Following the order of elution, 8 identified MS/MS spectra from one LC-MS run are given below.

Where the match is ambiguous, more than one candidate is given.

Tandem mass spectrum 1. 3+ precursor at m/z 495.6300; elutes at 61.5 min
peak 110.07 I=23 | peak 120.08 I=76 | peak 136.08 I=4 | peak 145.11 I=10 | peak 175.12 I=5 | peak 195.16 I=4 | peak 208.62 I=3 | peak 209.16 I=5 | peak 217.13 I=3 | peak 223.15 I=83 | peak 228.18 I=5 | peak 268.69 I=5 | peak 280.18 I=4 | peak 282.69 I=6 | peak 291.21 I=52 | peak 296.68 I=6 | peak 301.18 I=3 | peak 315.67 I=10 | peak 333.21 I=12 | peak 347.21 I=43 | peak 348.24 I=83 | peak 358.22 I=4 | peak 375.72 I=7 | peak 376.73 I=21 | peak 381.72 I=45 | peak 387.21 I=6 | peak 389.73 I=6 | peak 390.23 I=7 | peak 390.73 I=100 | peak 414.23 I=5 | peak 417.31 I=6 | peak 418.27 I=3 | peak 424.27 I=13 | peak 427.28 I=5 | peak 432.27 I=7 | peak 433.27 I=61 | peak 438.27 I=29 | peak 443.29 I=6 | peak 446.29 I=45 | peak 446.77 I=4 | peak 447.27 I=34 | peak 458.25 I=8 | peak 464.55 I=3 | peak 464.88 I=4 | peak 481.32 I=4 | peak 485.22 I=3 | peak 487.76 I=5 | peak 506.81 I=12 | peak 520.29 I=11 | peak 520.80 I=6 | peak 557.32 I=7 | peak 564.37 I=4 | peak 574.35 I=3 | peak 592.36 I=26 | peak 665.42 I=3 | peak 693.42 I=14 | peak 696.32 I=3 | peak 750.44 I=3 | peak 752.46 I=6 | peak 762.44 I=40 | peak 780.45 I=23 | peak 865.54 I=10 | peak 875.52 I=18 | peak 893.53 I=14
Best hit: (itraq4)-K(itraq4)FESLFPGK(itraq4), probability 99%
Fragment ions: 120.08 immonium F; 145.11 tag ion; 209.16 b1^2; 223.15 y3^2; 282.69 b2^2; 291.21 y1; 296.68 y4^2; 347.21 b3^2; 348.24 y2; 381.72 b4-H2O^2; 390.73 b4^2; 417.31 b1; 427.28 y3-H2O; 438.27 b5-H2O^2; 447.27 b5^2; 520.80 b6^2; 564.37 b2; 574.35 y4-H2O; 592.36 y4; 665.42 a3; 693.42 b3; 752.46 a4; 762.44 b4-H2O; 780.45 b4; 865.54 a5; 875.52 b5-H2O; 893.53 b5

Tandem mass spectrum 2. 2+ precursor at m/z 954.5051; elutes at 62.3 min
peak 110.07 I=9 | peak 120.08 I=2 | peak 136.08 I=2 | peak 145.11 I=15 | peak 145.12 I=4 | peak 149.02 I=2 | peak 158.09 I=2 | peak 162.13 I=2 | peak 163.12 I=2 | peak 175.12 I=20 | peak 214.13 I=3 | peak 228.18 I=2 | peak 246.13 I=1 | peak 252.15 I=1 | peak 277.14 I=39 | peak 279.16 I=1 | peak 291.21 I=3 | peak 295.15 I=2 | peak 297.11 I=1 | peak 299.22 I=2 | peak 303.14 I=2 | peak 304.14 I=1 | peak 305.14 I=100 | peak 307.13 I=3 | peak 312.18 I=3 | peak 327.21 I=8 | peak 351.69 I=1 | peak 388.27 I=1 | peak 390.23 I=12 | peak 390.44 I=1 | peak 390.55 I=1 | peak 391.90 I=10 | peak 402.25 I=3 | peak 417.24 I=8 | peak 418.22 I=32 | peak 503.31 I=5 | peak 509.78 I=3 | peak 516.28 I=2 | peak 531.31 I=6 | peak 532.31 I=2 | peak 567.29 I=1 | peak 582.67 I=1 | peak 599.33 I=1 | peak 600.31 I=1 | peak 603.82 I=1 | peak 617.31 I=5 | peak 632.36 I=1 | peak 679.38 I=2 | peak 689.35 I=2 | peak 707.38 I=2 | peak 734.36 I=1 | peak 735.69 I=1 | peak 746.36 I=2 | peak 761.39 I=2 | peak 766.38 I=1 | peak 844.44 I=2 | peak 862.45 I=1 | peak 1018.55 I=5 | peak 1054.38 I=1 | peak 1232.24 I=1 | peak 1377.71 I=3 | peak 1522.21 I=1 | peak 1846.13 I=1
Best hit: (itraq4)-C(cam)ILPFDK(itraq4)ETGFHR, probability 99%
Fragment ions: 110.07 immonium H; 120.08 immonium F; 145.11 tag ion; 158.09 y1-NH3; 175.12 y1; 277.14 a1; 295.15 y2-NH3; 305.14 b1; 312.18 y2; 390.23 a2; 402.25 internal-K(itraq4)E; 418.22 b2; 503.31 a3; 509.78 y7^2; 516.28 y4; 531.31 b3; 532.31 b3 iso1; 567.29 y8^2; 617.31 y5; 632.36 internal-PFDK(itraq4); 689.35 y10^2; 746.36 y6; 761.39 internal-PFDK(itraq4)E; 1018.55 y7; 1377.71 y10

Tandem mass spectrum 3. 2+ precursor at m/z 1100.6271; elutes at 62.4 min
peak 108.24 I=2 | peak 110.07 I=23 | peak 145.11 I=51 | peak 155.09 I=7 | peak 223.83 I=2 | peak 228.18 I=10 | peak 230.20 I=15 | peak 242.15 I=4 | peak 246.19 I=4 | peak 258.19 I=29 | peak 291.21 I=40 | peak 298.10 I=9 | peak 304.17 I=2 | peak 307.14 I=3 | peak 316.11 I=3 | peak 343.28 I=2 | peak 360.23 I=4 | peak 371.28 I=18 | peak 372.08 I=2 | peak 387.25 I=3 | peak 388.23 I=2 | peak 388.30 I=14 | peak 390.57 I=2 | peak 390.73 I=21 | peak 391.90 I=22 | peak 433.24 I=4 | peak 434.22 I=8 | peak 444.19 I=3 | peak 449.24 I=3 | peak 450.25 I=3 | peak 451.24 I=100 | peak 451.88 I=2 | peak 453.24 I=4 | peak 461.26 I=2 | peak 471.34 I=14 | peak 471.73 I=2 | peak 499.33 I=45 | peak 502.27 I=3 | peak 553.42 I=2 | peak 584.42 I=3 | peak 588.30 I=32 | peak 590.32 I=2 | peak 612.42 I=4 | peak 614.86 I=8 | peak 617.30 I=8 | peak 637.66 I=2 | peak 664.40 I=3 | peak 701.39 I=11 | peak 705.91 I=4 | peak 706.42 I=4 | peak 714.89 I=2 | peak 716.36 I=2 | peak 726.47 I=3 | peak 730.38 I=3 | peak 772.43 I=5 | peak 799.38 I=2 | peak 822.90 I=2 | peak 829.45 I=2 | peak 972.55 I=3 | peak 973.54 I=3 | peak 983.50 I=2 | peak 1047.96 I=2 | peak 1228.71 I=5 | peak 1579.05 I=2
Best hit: (itraq4)-ILQINK(itraq4)DDVTALHC(cam)K(itraq4), probability 99%
Fragment ions: 110.07 immonium H; 145.11 tag ion; 230.20 a1; 242.15 internal-LQ; 258.19 b1; 291.21 y1; 298.10 internal-HC(cam); 343.28 a2; 360.23 internal-K(itraq4)D-CO; 371.28 b2; 387.25 internal-NK(itraq4); 388.23 internal-K(itraq4)D; 433.24 y2-H2O; 434.22 y2-NH3; 451.24 y2; 471.34 a3; 499.33 b3; 502.27 internal-NK(itraq4)D; 584.42 a4; 588.30 y3; 612.42 b4; 614.86 b8^2; 617.30 internal-NK(itraq4)DD; 664.40 b9^2; 701.39 y4; 705.91 b10-H2O^2; 706.42 b10-H2O^2 iso1; 726.47 b5; 772.43 y5; 972.55 y7; 973.54 y7 iso1; 1228.71 b8

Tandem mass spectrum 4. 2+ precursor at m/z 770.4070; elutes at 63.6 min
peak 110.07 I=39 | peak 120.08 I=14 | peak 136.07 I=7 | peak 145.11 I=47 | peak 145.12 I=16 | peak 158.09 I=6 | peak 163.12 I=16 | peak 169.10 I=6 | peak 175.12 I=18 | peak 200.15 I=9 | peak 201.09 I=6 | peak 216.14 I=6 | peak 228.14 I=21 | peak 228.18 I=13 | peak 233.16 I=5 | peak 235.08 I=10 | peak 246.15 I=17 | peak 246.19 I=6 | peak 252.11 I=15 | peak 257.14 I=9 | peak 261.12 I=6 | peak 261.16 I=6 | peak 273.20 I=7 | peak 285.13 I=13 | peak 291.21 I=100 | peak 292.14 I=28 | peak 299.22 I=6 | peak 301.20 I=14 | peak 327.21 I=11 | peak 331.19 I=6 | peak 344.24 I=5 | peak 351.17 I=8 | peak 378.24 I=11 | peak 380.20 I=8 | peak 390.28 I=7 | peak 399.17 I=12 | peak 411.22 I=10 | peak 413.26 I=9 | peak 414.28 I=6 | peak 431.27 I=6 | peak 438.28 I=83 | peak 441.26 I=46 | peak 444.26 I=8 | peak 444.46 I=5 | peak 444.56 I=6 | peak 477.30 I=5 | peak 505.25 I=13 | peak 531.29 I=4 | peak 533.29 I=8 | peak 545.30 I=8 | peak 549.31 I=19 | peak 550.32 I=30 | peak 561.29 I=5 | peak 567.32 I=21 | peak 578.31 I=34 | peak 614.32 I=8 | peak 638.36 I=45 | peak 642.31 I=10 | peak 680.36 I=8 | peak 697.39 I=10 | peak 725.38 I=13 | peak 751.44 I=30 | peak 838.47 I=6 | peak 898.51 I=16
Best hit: (itraq4)-M(ox)VNHFIAEFK(itraq4), probability 99%
Fragment ions: 110.07 immonium H; 120.08 immonium F; 145.11 tag ion; 201.09 internal-AE; 233.16 internal-FI-CO; 252.11 internal-NH; 257.14 internal-HF-CO; 261.16 internal-FI; 273.20 y1-H2O; 285.13 internal-HF; 291.21 y1; 292.14 b1; 327.21 b2-CH4SO; 351.17 internal-VNH; 399.17 internal-NHF; 438.28 y2; 441.26 b3-CH4SO; 505.25 b3; 549.31 y3-H2O; 567.32 y3; 578.31 b4-CH4SO; 614.32 a4; 638.36 y4; 642.31 b4; 725.38 b5-CH4SO; 751.44 y5; 838.47 b6-CH4SO; 898.51 y6

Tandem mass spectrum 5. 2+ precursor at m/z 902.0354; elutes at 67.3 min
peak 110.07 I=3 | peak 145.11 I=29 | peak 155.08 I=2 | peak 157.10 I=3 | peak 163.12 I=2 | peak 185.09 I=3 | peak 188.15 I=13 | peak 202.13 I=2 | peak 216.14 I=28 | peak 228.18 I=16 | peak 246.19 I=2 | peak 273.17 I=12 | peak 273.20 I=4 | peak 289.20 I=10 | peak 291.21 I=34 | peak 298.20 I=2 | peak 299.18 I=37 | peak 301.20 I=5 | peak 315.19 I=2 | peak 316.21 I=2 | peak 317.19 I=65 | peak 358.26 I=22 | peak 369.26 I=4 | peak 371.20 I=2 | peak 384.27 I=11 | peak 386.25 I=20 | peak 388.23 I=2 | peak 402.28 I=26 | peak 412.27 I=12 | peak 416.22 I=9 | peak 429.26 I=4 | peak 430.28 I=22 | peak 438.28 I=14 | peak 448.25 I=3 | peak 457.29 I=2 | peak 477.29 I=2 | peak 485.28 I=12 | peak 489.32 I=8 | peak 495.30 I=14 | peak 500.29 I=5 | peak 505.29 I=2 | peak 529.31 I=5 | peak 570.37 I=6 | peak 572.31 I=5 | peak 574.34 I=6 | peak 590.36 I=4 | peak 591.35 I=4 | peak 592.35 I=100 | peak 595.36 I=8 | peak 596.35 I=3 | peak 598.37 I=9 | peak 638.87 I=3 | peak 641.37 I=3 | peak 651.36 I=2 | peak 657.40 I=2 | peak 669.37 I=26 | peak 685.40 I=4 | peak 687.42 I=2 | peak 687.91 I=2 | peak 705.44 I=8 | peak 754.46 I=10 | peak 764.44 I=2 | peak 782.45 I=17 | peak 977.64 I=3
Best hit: (itraq4)-ATLPSPDK(itraq4)LPGFK(itraq4), probability 99%
Fragment ions: 145.11 tag ion; 155.08 internal-PG; 157.10 internal-PS-CO; 185.09 internal-PS; 188.15 a1; 216.14 b1; 273.20 y1-H2O; 289.20 a2; 291.21 y1; 299.18 b2-H2O; 317.19 b2; 388.23 internal-DK(itraq4); 402.28 a3; 412.27 b3-H2O; 430.28 b3; 438.28 y2; 477.29 y3-H2O; 485.28 internal-PDK(itraq4); 489.32 y6^2; 495.30 y3; 572.31 internal-SPDK(itraq4); 574.34 y4-H2O; 592.35 y4; 595.36 y8^2; 596.35 b5-H2O; 598.37 internal-PDK(itraq4)L; 638.87 y9^2; 669.37 internal-PSPDK(itraq4); 705.44 y5; 782.45 internal-PSPDK(itraq4)L; 977.64 y6

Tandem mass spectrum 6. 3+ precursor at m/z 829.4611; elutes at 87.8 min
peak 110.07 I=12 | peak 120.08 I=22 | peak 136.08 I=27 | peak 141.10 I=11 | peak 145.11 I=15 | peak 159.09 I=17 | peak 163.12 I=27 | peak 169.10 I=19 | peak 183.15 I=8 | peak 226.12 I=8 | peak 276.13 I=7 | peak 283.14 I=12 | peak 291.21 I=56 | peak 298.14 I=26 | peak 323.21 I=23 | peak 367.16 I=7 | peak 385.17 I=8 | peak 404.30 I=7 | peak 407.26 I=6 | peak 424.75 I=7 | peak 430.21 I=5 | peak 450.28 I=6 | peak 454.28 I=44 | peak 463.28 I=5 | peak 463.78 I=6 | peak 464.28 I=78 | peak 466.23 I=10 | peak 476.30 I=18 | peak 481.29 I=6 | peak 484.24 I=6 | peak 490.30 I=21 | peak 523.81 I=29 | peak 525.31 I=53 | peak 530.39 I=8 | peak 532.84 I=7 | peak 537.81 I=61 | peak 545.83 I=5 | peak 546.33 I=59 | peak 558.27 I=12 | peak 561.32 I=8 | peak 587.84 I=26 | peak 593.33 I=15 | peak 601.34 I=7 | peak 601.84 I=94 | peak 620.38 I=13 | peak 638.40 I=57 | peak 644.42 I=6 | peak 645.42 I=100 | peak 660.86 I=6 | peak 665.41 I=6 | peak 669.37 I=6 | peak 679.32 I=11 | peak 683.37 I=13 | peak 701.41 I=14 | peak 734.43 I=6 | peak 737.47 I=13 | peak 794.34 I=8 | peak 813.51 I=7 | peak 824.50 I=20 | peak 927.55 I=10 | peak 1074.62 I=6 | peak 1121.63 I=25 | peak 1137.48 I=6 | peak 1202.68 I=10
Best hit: (itraq4)-LK(itraq4)DPANFQYPAESVLAYK(itraq4), probability 99%
Fragment ions: 120.08 immonium F; 136.08 immonium Y; 141.10 internal-PA-CO; 145.11 tag ion; 169.10 internal-PA; 276.13 internal-FQ; 283.14 internal-PAN; 291.21 y1; 298.14 internal-PAE; 323.21 b3^2; 385.17 internal-PAES; 407.26 b5^2; 430.21 internal-PANF; 454.28 y2; 464.28 b6^2; 484.24 internal-PAESV; 525.31 y3; 530.39 b2; 537.81 b7^2; 558.27 internal-PANFQ; 561.32 y9^2; 593.33 b8-NH3^2; 601.84 b8^2; 638.40 y4; 645.42 b3; 683.37 b9^2; 737.47 y5; 813.51 b5; 824.50 y6; 927.55 b6; 1074.62 b7; 1121.63 y9; 1202.68 b8

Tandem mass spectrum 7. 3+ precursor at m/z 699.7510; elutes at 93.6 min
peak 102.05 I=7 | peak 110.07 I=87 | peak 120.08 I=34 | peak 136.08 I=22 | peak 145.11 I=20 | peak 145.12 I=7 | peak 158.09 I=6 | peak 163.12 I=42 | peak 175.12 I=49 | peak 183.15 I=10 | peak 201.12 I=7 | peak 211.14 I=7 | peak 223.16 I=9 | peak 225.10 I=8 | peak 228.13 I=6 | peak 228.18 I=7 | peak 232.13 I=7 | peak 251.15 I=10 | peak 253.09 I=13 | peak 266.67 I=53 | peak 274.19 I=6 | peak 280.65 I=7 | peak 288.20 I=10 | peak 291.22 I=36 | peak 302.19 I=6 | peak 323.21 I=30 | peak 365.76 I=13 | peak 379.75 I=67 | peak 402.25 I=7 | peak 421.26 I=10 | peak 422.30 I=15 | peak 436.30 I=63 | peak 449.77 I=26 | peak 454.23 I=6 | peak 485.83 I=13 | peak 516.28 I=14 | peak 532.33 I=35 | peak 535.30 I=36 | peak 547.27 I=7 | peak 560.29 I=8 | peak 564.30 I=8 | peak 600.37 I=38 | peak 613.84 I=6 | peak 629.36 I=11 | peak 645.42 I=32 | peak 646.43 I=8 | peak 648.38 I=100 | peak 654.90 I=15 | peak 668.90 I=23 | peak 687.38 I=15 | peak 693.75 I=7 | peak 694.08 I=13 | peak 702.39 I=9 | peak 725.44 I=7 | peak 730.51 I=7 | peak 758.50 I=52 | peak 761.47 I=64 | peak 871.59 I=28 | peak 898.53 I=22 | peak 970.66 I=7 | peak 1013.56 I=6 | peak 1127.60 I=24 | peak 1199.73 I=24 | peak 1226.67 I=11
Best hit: (itraq4)-K(itraq4)DILLVNDHLLNFVR, probability 99%
Fragment ions: 110.07 immonium H; 120.08 immonium F; 145.11 tag ion; 158.09 y1-NH3; 175.12 y1; 223.16 internal-HL-CO; 225.10 internal-DH-CO; 228.13 internal-LN; 251.15 internal-HL; 253.09 internal-DH; 266.67 b2^2; 274.19 y2; 323.21 b3^2; 379.75 b4^2; 421.26 y3; 436.30 b5^2; 449.77 y7^2; 485.83 b6^2; 532.33 b2; 535.30 y4; 564.30 y9^2; 600.37 b8^2; 613.84 y10^2; 645.42 b3; 646.43 b3 iso1; 648.38 y5; 668.90 b9^2; 693.75 precursor-H2O^3; 694.08 precursor-NH3^3; 725.44 b10^2; 730.51 a4; 758.50 b4; 761.47 y6; 871.59 b5; 898.53 y7; 970.66 b6; 1013.56 y8; 1127.60 y9; 1199.73 b8; 1226.67 y10

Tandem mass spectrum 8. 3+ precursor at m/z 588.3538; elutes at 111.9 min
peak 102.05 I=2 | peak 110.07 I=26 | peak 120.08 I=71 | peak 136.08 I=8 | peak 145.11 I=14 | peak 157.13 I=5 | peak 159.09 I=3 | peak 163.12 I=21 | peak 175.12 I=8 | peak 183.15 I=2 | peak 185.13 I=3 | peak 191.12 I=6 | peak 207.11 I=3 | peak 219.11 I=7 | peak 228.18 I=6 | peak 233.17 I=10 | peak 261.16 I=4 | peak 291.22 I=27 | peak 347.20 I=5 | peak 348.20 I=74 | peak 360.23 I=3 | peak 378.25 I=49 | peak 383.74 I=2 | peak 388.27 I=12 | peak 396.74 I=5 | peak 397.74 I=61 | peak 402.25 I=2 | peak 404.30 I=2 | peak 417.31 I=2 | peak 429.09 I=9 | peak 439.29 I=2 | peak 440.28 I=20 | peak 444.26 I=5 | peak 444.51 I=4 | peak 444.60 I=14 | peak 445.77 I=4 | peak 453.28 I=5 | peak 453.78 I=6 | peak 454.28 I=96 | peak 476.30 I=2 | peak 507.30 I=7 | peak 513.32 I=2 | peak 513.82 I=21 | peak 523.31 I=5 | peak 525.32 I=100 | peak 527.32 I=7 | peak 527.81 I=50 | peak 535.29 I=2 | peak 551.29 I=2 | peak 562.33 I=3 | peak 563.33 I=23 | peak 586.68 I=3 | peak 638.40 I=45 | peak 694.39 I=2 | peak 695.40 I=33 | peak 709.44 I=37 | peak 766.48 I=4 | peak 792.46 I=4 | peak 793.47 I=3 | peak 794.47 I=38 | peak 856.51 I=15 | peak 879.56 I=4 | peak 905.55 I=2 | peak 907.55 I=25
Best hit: (itraq4)-K(itraq4)YDVLFALFSK(itraq4), probability 99%
Fragment ions: 120.08 immonium F; 136.08 immonium Y; 145.11 tag ion; 157.13 internal-AL-CO; 185.13 internal-AL; 191.12 internal-FA-CO; 219.11 internal-FA; 233.17 internal-LF-CO; 261.16 internal-LF; 291.22 y1; 348.20 b3^2; 360.23 y2-H2O; 378.25 y2; 397.74 b4^2; 417.31 b1; 445.77 b5-NH3^2; 454.28 b5^2; 507.30 y3-H2O; 525.32 y3; 527.81 b6^2; 563.33 b7^2; 638.40 y4; 695.40 b3; 709.44 y5; 766.48 a4; 794.47 b4; 856.51 y6; 879.56 a5; 907.55 b5

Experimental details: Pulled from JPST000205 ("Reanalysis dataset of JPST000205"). This sample is of Homo sapiens origin. iTRAQ 4-plex labelled peptides from HCT116 clones, SCX fractionation, reversed-phase LC-MS/MS on LTQ Orbitrap Velos with HCD (and CID) fragmentation. Sample conditions: strain: HCT116; material: cells; health: colorectal cancer; itraq mix: metastatic clone (116, 117) vs non-metastatic parent clone (114, 115). enzyme=trypsin. Instrument = LTQ Orbitrap Velos.